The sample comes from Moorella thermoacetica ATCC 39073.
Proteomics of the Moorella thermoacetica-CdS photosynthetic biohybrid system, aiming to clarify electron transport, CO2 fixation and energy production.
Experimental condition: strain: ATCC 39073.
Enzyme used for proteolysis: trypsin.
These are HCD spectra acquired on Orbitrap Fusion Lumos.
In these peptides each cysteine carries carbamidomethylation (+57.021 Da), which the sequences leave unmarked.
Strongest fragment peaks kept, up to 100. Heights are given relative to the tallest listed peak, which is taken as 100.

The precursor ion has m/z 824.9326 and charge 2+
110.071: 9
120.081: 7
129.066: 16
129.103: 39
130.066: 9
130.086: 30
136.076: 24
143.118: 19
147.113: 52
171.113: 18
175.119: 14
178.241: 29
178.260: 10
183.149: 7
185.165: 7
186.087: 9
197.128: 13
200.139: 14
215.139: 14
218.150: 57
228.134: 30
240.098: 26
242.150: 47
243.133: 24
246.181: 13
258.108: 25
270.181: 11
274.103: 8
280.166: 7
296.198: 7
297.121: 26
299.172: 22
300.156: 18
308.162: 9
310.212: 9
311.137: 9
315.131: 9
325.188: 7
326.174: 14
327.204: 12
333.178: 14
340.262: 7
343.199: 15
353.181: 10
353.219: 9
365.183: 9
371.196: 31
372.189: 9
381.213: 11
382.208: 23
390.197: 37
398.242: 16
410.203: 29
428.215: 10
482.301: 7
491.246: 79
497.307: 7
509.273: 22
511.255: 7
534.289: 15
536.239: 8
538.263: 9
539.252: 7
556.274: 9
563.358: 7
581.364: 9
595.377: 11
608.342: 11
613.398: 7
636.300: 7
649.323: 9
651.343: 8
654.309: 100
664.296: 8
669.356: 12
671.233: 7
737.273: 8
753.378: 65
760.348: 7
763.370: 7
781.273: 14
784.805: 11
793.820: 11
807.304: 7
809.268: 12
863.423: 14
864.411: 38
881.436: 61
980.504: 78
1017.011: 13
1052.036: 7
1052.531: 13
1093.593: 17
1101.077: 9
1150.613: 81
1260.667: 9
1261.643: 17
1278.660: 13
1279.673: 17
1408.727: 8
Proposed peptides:
1. AGLEQGLVQVYTGDAK	99%
Elemental formula: C72H117N19O25
Theoretical neutral mass: 1647.8468 Da
Precursor mass error: +2.3 ppm
Matched intensity: 72%
Measured neutral mass: 1647.851 Da
Order not shown by the fragments: A1-G2
Labelled peaks: y6+ = 654.309 | y11+ = 1150.613 | y5+ = 491.246 | y9+ = 980.504 | y7+ = 753.378 | y8+ = 881.436 | y2+ = 218.150 | y1+ = 147.113 | b3+ = 242.150 | y1-H2O+ = 129.103 | y8-NH3+ = 864.411 | y4+ = 390.197 | b4+ = 371.196 | internal-VQ = 228.134 | y1-NH3+ = 130.086 | internal-EQG-H2O = 297.121 | internal-EQ-H2O = 240.098 | internal-EQ = 258.108 | Y immonium = 136.076 | internal-LE = 243.133 | internal-QGL = 299.172 | internal-GL-CO = 143.118 | internal-GL = 171.113 | internal-GLE = 300.156 | y12+ isotope = 1279.673 | y12-NH3+ = 1261.643 | y10+ = 1093.593 | internal-QGLV = 398.242 | b2+ = 129.066 | a4+ = 343.199 | y8-H2O+ = 863.423 | internal-LE-CO = 215.139 | y2-H2O+ = 200.139 | y3+ = 333.178 | y12+ = 1278.660 | b7+ = 669.356 | internal-VQV = 327.204 | internal-GLV = 270.181 | internal-GLEQ = 428.215 | b4-H2O+ = 353.181 | internal-QG = 186.087 | b6+ = 556.274 | y4-H2O+ = 372.189 | y12-H2O+ = 1260.667 | internal-EQG = 315.131 | b6-H2O+ = 538.263 | internal-TGD = 274.103 | b7-H2O+ = 651.343 | b6-NH3+ = 539.252 | y6-H2O+ = 636.300